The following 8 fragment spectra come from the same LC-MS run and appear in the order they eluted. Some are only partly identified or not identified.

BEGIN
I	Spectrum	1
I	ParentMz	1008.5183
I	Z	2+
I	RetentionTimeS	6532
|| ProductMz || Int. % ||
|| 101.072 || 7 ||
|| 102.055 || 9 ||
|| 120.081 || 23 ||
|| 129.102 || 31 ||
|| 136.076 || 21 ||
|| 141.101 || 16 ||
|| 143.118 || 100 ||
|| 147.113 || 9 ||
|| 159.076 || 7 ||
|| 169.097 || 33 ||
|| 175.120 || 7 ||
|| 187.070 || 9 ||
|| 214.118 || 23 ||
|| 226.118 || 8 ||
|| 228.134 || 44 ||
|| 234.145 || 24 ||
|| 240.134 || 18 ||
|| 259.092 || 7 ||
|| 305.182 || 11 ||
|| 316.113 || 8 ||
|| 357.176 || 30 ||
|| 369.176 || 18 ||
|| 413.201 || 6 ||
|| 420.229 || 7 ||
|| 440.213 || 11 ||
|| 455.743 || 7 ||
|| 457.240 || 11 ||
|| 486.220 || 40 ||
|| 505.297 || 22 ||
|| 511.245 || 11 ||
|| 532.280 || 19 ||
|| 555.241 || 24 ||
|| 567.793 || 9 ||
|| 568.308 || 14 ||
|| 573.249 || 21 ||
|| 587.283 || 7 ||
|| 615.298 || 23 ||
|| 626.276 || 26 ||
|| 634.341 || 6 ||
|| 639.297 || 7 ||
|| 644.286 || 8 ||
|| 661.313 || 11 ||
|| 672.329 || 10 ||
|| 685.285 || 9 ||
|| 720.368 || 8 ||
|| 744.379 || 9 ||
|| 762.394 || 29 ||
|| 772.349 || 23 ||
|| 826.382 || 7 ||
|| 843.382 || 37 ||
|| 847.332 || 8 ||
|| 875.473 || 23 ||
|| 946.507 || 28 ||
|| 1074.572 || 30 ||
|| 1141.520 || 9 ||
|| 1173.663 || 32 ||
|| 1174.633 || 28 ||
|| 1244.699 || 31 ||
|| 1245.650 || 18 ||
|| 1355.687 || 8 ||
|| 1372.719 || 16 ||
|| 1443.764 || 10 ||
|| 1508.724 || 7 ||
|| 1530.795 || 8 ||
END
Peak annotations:
  147.113 y1
  234.145 y2
  305.182 y3
  505.297 y5
  634.341 y6
  762.394 y7
  875.473 y8
  946.507 y9
  1074.572 y10
  1173.663 y11
  1244.699 y12
  1372.719 y13
  1443.764 y14
  1530.795 y15
  228.134 b2
  357.176 b3
  486.220 b4
  573.249 b5
  644.286 b6
  772.349 b7
  843.382 b8
  129.102 y1-18
  744.379 y7-18
  555.241 b5-18
  626.276 b6-18
  143.118 a1
  159.076 internal-SA
  187.070 internal-GE
  259.092 internal-EE
  316.113 internal-GEE
  101.072 imm Q
  102.055 imm E
Best candidate: (+57.02)-LGEESAQAVQAIQESIASK (likely)

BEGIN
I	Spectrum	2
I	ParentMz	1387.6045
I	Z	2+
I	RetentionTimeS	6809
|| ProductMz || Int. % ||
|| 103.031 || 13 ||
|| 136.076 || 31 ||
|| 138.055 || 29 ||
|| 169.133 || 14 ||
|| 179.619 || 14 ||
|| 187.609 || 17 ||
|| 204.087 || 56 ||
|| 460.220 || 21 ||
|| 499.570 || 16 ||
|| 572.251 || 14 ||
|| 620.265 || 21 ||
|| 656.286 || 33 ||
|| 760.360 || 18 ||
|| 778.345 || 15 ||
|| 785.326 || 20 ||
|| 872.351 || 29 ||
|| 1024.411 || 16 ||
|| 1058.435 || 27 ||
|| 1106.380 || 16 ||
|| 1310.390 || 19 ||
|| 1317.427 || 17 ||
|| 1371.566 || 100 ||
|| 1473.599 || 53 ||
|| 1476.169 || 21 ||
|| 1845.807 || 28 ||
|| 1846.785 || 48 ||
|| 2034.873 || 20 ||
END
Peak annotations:
  656.286 y6
  785.326 y7
  872.351 y8
  1058.435 y9
  1371.566 y12
  1845.807 y16
  620.265 b6
  136.076 imm Y
Best candidate: YGANVDGYSPIYTPDTWSESGDSYK as its M+2 isotope (probable)
Elemental formula: C124H170N28O45
Monoisotopic mass: 2771.1875 Da
Intensity explained: 40%
Cleavages seen: 7 of 24
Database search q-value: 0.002
Protein match: Photosystem II 10 kDa polypeptide, chloroplastic (D9Q98_000259, A0A9D4Z1N8)
Residues whose order the peaks leave open: Y1-D6, G7-S9, P10-T13, P14-T16, S20-K25

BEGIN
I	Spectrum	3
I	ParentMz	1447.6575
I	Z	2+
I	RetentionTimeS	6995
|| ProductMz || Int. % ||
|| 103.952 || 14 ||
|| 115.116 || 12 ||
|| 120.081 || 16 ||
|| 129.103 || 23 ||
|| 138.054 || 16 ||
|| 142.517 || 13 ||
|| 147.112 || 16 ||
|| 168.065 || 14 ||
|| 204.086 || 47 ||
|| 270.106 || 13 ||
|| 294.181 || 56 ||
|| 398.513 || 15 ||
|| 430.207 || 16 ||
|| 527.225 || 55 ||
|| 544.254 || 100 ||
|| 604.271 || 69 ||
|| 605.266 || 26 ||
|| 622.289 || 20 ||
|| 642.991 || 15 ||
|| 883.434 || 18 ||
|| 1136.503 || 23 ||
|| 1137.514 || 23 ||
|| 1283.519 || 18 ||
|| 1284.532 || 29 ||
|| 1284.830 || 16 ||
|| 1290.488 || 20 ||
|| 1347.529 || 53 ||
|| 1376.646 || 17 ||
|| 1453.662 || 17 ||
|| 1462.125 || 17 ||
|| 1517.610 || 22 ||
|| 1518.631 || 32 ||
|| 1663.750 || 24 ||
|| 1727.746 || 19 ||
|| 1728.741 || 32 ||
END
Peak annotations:
  147.112 y1
  294.181 y2
  1290.488 y11
  1347.529 y12
  1517.610 y14
  1727.746 y16
  622.289 b7
  129.103 y1-18
  604.271 b7-18
  430.207 internal-AFNP
  120.081 imm F
  1728.741 y16 isotope
Best candidate: GTGVSGYPGGAFNPLGLGNSSEESM(+15.99)TDFK as its M+2 isotope (possible); GTGVSGYPGGAFN(+0.98)PLGLGNSSEESM(+15.99)TDFK as its M+1 isotope (unlikely)
Deamidation and a 13C precursor both add about 1 Da.

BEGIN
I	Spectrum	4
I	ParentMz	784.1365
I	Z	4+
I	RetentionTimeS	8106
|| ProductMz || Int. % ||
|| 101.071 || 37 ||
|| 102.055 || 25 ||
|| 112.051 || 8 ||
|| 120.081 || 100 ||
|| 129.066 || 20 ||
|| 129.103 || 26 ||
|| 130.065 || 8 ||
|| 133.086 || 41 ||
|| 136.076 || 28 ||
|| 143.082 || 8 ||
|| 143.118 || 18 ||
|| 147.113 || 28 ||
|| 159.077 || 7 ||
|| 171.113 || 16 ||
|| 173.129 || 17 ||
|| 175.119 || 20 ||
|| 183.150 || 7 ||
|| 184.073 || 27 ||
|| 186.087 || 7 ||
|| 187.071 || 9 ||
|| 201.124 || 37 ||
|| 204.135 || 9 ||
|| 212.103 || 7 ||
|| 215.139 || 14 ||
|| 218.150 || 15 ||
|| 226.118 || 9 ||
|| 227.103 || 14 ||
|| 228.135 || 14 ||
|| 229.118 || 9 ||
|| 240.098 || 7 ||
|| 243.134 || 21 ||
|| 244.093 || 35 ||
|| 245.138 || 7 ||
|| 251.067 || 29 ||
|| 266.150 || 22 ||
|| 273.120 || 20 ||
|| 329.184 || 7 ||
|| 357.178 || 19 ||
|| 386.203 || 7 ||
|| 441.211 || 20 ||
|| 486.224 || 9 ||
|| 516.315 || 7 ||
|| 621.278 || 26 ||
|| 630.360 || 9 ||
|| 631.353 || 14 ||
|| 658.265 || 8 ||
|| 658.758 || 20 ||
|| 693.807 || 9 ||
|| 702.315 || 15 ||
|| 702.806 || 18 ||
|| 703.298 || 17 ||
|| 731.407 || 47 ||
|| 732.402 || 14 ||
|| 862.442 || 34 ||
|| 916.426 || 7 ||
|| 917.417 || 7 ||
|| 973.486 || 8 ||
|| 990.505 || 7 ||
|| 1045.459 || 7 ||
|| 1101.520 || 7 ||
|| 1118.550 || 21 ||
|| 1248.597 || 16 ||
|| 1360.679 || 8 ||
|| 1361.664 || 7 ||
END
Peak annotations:
  147.113 y1
  218.150 y2
  516.315 y5
  630.360 y6
  731.407 y7
  862.442 y8
  990.505 y9
  1118.550 y11
  1360.679 y13
  129.066 b2
  244.093 b3
  357.178 b4
  486.224 b5
  916.426 b9
  1045.459 b10
  129.103 y1-18
  201.124 y2-17
  973.486 y9-17
  1101.520 y11-17
  101.071 a2
  329.184 a4
  273.120 internal-SNA
  386.203 internal-ANLS
  102.055 imm E
Best candidate: GADLESTELEGANLSNAVLEGAQMTNAQVAK as its M+2 isotope (probable)
Elemental formula: C129H215N37O51S
Monoisotopic mass: 3130.5088 Da
Intensity explained: 40%
Cleavages seen: 15 of 30
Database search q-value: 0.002
Protein match: Uncharacterized protein (D9Q98_006680, A0A9D4TKM9)
Residues whose order the peaks leave open: G1-A2, S6-L9, G11-V18, L19-E20, G21-A22, A27-V29

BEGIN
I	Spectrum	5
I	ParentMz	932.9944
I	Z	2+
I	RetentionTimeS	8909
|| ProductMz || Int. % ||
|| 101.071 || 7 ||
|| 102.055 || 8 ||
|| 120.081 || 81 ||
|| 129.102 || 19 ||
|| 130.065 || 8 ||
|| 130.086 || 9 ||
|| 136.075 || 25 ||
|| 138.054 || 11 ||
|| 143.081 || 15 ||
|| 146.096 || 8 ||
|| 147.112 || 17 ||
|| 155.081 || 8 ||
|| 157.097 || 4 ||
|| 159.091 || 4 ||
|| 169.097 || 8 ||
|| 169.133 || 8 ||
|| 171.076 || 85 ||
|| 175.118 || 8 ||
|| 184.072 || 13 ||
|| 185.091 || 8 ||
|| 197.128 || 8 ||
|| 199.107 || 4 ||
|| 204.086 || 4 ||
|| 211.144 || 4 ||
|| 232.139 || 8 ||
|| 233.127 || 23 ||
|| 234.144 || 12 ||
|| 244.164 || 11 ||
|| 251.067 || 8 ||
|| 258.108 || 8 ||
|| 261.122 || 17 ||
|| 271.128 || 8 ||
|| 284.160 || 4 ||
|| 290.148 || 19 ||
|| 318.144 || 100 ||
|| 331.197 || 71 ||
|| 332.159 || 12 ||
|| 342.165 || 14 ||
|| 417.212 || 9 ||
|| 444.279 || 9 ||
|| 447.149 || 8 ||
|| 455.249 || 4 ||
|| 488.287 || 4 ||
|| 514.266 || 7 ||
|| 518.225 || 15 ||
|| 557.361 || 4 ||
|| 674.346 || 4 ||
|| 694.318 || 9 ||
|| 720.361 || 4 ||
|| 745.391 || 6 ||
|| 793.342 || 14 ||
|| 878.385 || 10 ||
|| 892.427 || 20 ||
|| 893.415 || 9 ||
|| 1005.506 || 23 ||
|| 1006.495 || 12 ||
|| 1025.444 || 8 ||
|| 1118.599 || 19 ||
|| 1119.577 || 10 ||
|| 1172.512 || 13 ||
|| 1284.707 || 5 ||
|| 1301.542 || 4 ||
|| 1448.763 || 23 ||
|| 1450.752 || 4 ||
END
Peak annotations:
  147.112 y1
  234.144 y2
  331.197 y3
  444.279 y4
  557.361 y5
  1448.763 y14
  171.076 b2
  318.144 b3
  417.212 b4
  514.266 b5
  129.102 y1-18
  130.086 y1-17
  143.081 a2
  290.148 a3
  157.097 internal-PS-28
  169.133 internal-VP-28
  185.091 internal-PS
  197.128 internal-VP
  211.144 internal-IP
  233.127 internal-PY-28
  258.108 internal-AGE
  261.122 internal-PY
  332.159 internal-PYA
  518.225 internal-PYAGE
  102.055 imm E
  120.081 imm F
  136.075 imm Y
Best candidate: (+26.02)-SGFVPYAGEGFAVLIPSK (probable)
Monoisotopic mass: 1863.9771 Da
Intensity explained: 65%
Cleavages seen: 9 of 17
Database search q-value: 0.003
Protein match: PsbP C-terminal domain-containing protein (D9Q98_003781, A0A9D4YXG9)
Residues whose order the peaks leave open: S1-G2, Y6-V13

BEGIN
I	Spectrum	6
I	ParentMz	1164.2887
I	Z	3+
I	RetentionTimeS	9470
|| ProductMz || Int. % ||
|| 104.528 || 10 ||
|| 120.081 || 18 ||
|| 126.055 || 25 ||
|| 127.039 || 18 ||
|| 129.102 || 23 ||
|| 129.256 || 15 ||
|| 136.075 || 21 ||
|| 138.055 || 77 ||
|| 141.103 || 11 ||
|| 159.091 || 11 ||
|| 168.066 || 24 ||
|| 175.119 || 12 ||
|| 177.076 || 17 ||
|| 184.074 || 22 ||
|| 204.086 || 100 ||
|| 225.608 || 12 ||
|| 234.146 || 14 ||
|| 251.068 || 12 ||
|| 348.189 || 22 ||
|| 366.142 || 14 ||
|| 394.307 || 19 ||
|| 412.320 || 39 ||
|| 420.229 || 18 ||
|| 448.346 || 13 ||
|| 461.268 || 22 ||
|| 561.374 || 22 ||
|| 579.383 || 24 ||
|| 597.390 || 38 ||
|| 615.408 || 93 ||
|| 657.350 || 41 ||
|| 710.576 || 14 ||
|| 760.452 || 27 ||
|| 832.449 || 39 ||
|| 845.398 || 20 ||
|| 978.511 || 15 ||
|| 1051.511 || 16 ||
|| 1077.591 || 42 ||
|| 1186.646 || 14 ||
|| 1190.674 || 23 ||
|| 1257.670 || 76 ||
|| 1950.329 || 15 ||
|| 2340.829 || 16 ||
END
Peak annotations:
  234.146 y2
  348.189 y3
  461.268 y4
  760.452 y7
  978.511 y9
  1077.591 y10
  1190.674 y11
  832.449 b8
  1186.646 b12
  1257.670 b13
  129.102 y1-18
  159.091 imm W
Best candidate: LPTTPPPQPGTVAPWTTEQTAQIVMSSVLLNSK as its M+1 isotope (probable)
Elemental formula: C156H253N39O49S
Monoisotopic mass: 3488.8225 Da
Intensity explained: 29%
Cleavages seen: 10 of 32
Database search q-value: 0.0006
Protein match: RRM domain-containing protein (D9Q98_003629, A0A9D4TUE1)
Residues whose order the peaks leave open: L1-Q8, P9-V12, P14-Q22, M25-S26, S27-L29, S32-K33

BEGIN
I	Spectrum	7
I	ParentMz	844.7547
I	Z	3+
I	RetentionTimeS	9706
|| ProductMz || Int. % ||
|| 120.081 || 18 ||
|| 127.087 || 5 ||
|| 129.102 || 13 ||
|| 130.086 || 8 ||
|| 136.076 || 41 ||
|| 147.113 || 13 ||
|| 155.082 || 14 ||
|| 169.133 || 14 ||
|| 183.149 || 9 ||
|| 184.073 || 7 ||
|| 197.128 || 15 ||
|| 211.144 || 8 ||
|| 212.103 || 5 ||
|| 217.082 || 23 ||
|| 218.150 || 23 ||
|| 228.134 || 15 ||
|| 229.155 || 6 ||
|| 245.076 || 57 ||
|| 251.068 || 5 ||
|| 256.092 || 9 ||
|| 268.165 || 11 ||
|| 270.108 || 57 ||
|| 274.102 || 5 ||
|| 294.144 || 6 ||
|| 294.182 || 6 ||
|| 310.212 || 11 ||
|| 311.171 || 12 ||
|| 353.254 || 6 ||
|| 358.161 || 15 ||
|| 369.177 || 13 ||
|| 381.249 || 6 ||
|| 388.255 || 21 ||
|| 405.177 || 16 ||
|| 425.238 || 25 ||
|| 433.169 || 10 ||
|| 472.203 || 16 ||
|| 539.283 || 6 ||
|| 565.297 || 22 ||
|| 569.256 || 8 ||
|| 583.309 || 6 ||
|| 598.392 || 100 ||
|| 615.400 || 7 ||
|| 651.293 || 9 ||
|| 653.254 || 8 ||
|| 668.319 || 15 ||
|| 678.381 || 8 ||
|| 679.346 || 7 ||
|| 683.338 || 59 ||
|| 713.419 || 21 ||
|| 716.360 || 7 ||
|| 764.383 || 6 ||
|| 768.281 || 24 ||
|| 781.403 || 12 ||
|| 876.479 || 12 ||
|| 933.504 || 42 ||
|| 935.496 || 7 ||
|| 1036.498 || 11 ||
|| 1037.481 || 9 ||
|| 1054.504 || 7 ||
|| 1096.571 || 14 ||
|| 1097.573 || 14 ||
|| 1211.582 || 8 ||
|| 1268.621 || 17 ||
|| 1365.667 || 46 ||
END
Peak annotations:
  147.113 y1
  218.150 y2
  388.255 y4
  598.392 y6
  713.419 y7
  876.479 y8
  933.504 y9
  1096.571 y10
  1211.582 y11
  1268.621 y12
  1365.667 y13
  683.338 y13^2+
  245.076 b2
  358.161 b3
  472.203 b4
  569.256 b5
  668.319 b6
  781.403 b7
  1054.504 b10
  129.102 y1-18
  130.086 y1-17
  651.293 b6-17
  764.383 b7-17
  1036.498 b10-18
  1037.481 b10-17
  217.082 a2
  127.087 internal-PG-28
  155.082 internal-PG
  169.133 internal-PV-28
  183.149 internal-LP-28
  197.128 internal-PV
  211.144 internal-LP
  212.103 internal-NP
  228.134 internal-IN
  256.092 internal-N(+0.98)GT-18
  268.165 internal-LPG
  270.108 internal-PGD
  274.102 internal-N(+0.98)GT
  310.212 internal-PVL
  311.171 internal-NPV
  381.249 internal-PLGL
  425.238 internal-PVLN(+0.98)
  433.169 internal-PGDY
  583.309 internal-PVLN(+0.98)GT
  653.254 internal-PGDYGY
  136.076 imm Y
  1097.573 y10 isotope
Best candidate: DEINPVLN(+0.98)GTLPGDYGYDPLGLAK (probable)
Elemental formula: C114H174N26O39
Monoisotopic mass: 2531.2432 Da
Intensity explained: 84%
Cleavages seen: 18 of 23
Protein match: Chlorophyll a-b binding protein, chloroplastic (D9Q98_000506, A0A9D4TYD8)
Residues whose order the peaks leave open: D1-E2, N8-T10, P19-L20, G21-L22

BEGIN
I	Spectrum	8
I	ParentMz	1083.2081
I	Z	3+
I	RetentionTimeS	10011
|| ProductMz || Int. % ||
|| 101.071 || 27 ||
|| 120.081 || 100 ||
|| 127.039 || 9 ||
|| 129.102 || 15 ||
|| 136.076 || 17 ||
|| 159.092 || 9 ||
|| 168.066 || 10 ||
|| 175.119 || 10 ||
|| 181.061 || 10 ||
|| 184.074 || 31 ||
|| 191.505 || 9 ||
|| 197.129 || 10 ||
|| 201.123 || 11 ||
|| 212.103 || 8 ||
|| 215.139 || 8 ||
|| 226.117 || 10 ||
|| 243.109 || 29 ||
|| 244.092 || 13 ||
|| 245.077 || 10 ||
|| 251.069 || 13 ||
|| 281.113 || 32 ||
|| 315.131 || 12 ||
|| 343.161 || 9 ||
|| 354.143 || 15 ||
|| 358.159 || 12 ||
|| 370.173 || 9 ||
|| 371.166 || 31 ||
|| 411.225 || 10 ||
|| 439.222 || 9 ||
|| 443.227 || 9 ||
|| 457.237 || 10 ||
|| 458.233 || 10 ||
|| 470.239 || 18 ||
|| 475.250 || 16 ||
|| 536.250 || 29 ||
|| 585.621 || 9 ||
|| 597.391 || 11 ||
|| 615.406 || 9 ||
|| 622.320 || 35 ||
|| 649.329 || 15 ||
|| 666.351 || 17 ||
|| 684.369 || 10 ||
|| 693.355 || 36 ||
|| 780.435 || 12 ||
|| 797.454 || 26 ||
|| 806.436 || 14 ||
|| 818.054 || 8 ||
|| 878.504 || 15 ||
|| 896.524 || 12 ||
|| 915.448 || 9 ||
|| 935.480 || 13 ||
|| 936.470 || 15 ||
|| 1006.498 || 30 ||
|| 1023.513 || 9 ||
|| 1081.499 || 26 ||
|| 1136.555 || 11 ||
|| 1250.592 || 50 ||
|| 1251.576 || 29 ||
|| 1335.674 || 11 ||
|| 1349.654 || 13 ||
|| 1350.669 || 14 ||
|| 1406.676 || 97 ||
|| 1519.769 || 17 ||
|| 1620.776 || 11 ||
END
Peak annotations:
  475.250 y4
  622.320 y5
  693.355 y6
  806.436 y7
  935.480 y8
  1250.592 y11
  1349.654 y12
  1406.676 y13
  1519.769 y14
  243.109 b2
  371.166 b3
  470.239 b4
  684.369 b6
  797.454 b7
  896.524 b8
  129.102 y1-18
  201.123 y2-17
  457.237 y4-18
  458.233 y4-17
  354.143 b3-17
  666.351 b6-18
  780.435 b7-17
  878.504 b8-18
  101.071 a1
  197.129 internal-TI-18
  215.139 internal-TI
  245.077 internal-N(+0.98)E
  443.227 internal-NQVT
  120.081 imm F
Best candidate: QNQVTILVN(+0.98)EAESAQTIGVDEAEIAFQEAK as its M+1 isotope (possible); QNQVTILVNEAESAQTIGVDEAEIAFQEAK as its M+2 isotope (unlikely); QNQVTILVNEAESAQ(+0.98)TIGVDEAEIAFQEAK as its M+1 isotope (unlikely)
Deamidation and a 13C precursor both add about 1 Da.

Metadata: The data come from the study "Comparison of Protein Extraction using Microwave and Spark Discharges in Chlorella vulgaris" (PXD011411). Species: Chlorella vulgaris. Sample conditions: material: whole cells; treatment: spark discharge; extract: pellet; time: directly processed. The peptides result from digestion with trypsin. Tandem mass spectra were obtained on Q Exactive by means of HCD fragmentation.